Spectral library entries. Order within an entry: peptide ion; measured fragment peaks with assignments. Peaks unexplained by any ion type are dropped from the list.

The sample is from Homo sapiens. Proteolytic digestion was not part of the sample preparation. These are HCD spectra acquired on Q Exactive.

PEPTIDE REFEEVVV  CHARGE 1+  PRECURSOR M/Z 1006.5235
72.082 2 immonium V
112.087 2 immonium R-NH3
120.081 2 immonium F
286.150 12 b_2
433.221 2 b_3
545.237 5 b_4-NH3
562.262 31 b_4
663.307 2 a_5
674.276 14 b_5-NH3
691.303 34 b_5
773.341 13 b_6-NH3
790.369 12 b_6
861.441 10 a_7
872.417 10 b_7-NH3
889.442 29 b_7
988.509 12 prec-H2O
989.495 100 prec-NH3
How sure: confident, 99%

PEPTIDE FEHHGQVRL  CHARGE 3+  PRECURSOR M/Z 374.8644
84.045 11 immonium E-H2O
86.097 54 immonium L/I
101.072 2 immonium Q
102.055 7 immonium E
110.072 25 immonium H
120.081 100 immonium F
132.102 12 y_1
249.098 5 internal EH-H2O
249.124 13 a_2
267.108 10 internal EH
271.177 2 y_2-NH3
275.125 4 internal HH
277.119 2 b_2
282.830 2 y_7^3
355.210 15 y_6^2
387.271 5 y_3
423.739 18 y_7^2
479.255 14 y_8-H2O^2
488.261 10 y_8^2
515.330 3 y_4
555.331 1 y_5-NH3
572.351 19 y_5
709.410 15 y_6
How sure: confident, 99%

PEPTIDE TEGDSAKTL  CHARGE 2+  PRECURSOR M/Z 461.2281
74.061 49 a_1
84.045 15 immonium E-H2O
84.081 46 immonium K-NH3
86.097 74 immonium L/I
102.055 15 immonium E
132.102 26 y_1
141.065 6 internal SA-H2O
159.076 11 internal SA
187.071 9 internal EG
200.139 6 internal AK
203.103 100 a_2
213.088 7 b_2-H2O
215.139 13 y_2-H2O
231.098 71 b_2
233.150 16 y_2
288.121 4 b_3
331.127 8 internal GDSA
361.243 9 y_3
386.683 13 b_8-H2O^2
452.230 15 prec-H2O^2
452.725 12 prec-NH3^2
634.343 5 y_6
671.300 7 b_7-H2O
673.354 6 y_7-H2O
691.362 52 y_7
772.358 3 b_8-H2O
790.366 10 b_8
802.401 4 y_8-H2O
820.413 3 y_8
How sure: confident, 99%

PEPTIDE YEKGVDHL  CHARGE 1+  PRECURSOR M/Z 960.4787
72.081 2 immonium V
84.081 14 immonium K-NH3
110.071 9 immonium H
136.076 2 immonium Y
251.152 6 y_2-H2O
253.094 15 internal DH
269.161 60 y_2
293.114 3 b_2
366.177 10 y_3-H2O
384.188 55 y_3
400.219 24 internal KGVD
409.182 11 internal GVDH
421.209 6 b_3
460.222 2 b_4-H2O
478.230 12 b_4
483.257 15 y_4
522.267 12 y_5-H2O
540.278 79 y_5
549.303 11 a_5
577.299 27 b_5
650.360 13 y_6-H2O
668.372 99 y_6
674.316 8 b_6-H2O
692.325 99 b_6
779.409 2 y_7-H2O
797.413 7 y_7
801.388 20 a_7
811.373 12 b_7-H2O
829.384 100 b_7
942.469 83 prec-H2O
How sure: confident, 99%

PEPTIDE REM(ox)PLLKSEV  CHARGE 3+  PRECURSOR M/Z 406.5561
86.097 100 immonium L/I
100.076 2 y_1-H2O
102.055 11 immonium E
118.087 8 y_1
217.098 11 b_3^2
229.118 4 y_2-H2O
286.150 7 b_2
384.736 6 y_7-NH3^2
400.560 3 prec-H2O^3
433.186 30 b_3
462.257 4 y_4
557.331 2 y_5-H2O
575.344 8 y_5
643.324 2 b_5
756.407 3 b_6
How sure: probable, 95%